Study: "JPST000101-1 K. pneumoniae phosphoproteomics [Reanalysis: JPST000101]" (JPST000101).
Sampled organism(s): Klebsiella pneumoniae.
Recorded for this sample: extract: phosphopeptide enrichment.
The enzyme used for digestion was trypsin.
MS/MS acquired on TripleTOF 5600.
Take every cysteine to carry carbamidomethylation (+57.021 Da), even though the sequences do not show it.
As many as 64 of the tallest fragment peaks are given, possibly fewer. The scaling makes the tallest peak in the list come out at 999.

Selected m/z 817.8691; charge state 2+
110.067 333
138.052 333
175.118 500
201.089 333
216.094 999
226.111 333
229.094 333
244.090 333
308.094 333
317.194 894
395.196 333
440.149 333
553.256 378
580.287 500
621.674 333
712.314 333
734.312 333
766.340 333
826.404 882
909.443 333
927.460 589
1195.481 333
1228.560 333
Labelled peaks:
175.118	y1
317.194	y3
826.404	y8
927.460	y9
1228.560	y12
244.090	b2
712.314	y7-NH3
909.443	y9-H2O
216.094	a2
Rank 1: NEYTEATPPAEDAAR
Confidence: strong, 90%
Mass error: +1.0 ppm; Explained intensity: 52%